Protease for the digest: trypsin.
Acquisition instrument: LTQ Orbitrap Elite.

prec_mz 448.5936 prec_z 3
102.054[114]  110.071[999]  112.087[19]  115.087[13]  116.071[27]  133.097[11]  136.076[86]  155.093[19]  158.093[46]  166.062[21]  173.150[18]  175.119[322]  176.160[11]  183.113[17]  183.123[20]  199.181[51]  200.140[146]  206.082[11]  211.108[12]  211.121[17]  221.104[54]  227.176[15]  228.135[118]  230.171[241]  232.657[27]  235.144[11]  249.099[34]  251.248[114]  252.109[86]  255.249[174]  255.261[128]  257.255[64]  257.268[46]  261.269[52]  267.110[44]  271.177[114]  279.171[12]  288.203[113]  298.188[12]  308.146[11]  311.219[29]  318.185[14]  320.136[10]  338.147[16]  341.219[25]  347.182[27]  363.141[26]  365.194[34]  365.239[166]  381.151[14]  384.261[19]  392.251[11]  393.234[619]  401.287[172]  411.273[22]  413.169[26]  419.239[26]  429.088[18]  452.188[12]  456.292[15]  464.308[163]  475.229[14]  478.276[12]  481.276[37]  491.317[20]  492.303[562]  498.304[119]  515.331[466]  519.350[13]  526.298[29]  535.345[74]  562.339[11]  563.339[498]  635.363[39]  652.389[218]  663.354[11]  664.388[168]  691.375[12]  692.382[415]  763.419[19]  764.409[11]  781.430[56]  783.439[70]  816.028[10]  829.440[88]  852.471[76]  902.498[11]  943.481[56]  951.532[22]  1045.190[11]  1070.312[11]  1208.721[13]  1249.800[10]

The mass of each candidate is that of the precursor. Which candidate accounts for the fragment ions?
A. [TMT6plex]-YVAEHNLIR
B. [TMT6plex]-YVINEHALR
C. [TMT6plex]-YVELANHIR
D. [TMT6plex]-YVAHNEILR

[TMT6plex]-YVAEHNLIR, labeled A.

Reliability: 99%
Fragment ions: imm(H) 110.071, b1 393.234, b2 492.303, b3 563.339, y4 515.331, b4 692.382, y1 175.119, tag ion 230.171, y5 652.389, y3 401.287, a4 664.388, a1 365.239, a2 464.308, internal-NL-CO 200.140, y4-NH3 498.304, internal-NL 228.135, imm(E) 102.054, y2-NH3 271.177, y2 288.203, b5 829.440, imm(Y) 136.076, internal-HN 252.109, y7 852.471, a3 535.345, y6 781.430, b6 943.481, internal-LI-CO 199.181, y1-NH3 158.093, internal-EH 267.110, y5-NH3 635.363, internal-EH-H2O 249.099, internal-HNL 365.194, internal-EHN-H2O 363.141, internal-NLI 341.219, y8 951.532, y6-H2O 763.419, imm(R-NH3) 112.087, y3-NH3 384.261, internal-AEH 338.147, internal-LI 227.176, internal-EHN 381.151, y5-NH3(2+) 318.185, internal-AEHN 452.188, internal-HNLI 478.276, y6-NH3 764.409, internal-AEH-H2O 320.136